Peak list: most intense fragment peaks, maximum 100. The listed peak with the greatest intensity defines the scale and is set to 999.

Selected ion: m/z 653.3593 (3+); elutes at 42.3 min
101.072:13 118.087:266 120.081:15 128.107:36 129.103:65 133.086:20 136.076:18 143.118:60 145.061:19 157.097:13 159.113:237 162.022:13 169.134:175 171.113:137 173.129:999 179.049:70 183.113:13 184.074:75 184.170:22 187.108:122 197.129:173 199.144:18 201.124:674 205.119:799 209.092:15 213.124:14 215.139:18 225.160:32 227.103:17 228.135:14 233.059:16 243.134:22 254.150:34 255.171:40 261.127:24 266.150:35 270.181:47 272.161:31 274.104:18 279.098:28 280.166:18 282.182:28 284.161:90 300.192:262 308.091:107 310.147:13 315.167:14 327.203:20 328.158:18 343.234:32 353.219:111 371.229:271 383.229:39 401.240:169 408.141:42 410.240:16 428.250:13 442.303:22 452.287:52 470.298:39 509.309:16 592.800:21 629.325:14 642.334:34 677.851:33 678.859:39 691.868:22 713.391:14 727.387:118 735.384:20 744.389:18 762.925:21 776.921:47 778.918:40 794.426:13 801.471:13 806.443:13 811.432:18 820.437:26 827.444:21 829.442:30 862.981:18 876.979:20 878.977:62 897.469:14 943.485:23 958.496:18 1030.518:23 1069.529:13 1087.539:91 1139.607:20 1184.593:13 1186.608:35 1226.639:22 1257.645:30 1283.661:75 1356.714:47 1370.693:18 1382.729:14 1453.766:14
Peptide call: LTDM(+15.99)KPAEKLNVPSAKTV (90%)
Modifications: oxidation on M4; Matched intensity: 30%; Cleavages seen: 6 of 17; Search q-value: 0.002; Species: Mus musculus; Neutral mass: 1957.056 Da; Residues whose order the peaks leave open: L1-T2, D3-K9, L10-N11, S14-T17
Identified fragments: {"y2-H2O": 201.124, "internal-EKL": 371.229, "y1": 118.087, "b2-H2O": 197.129, "y4-NH3": 401.240, "b13^2+": 727.387, "internal-EKL-H2O": 353.219, "internal-VPS": 284.161, "b12": 1356.714, "b12^2+": 678.859, "internal-VPS-H2O": 266.150, "b11": 1257.645, "b9": 1030.518, "internal-LNV": 327.203, "b2": 215.139, "b13": 1453.766, "b11^2+": 629.325, "y15-NH3^2+": 806.443}

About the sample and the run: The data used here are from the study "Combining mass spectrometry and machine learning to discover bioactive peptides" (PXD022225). Origin (species): Mus musculus. Undigested sample; no protease applied. Tandem mass spectra were obtained by HCD.